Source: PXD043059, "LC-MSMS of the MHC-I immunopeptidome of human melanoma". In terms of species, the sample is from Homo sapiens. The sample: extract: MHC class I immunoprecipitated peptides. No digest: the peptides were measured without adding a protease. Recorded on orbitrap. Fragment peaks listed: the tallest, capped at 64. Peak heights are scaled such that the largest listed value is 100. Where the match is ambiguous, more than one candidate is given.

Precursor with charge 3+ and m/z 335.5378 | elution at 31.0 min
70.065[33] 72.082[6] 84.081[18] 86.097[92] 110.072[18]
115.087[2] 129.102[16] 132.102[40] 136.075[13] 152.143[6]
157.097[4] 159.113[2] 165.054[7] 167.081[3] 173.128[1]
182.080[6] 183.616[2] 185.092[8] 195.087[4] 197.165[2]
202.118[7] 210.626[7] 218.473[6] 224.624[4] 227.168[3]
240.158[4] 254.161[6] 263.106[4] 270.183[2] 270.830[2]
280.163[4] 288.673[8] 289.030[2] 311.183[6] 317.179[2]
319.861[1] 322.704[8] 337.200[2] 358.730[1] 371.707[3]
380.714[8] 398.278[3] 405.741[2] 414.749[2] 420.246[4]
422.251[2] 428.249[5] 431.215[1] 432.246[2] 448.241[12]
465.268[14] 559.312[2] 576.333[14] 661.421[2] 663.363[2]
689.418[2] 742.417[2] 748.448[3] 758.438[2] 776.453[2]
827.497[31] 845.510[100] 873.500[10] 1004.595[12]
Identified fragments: 132.102: y1+ +L | 254.161: b2+ +RP | 311.183: b3+ +G | 448.241: b4+ +H | 224.624: b4++ | 576.333: b5+ +K | 288.673: b5++ | 337.200: b6++ +P | 380.714: b7++ +S | 873.500: b8+ +I | 270.183: y5-H2O++ | 431.215: b4-NH3+ | 559.312: b5-NH3+ | 742.417: b7-H2O+ | 371.707: b7-H2O++ | 428.249: b8-H2O++ | 420.246: a4+ | 845.510: a8+ | 1004.595: p+ | 157.097: int. PS-CO | 167.081: int. PS-H2O | 185.092: int. PS | 195.087: int. GH | 70.065: imm. P | 84.081: imm. K-NH3 | 86.097: imm. L/I | 110.072: imm. H
Ranked matches:
  RPGHKPSIL - 99%
Molecular formula: C45H77N15O11 | Monoisotopic mass: 1003.5927 Da | Intensity explained: 70% | Backbone bonds with an ion: 7 of 8 | From protein: Monoacylglycerol lipase ABHD6 (ABHD6, Q9BV23) | Organism: Homo sapiens | Neutral mass: 1003.592 Da | Order not fixed by the main ion series: R1-P2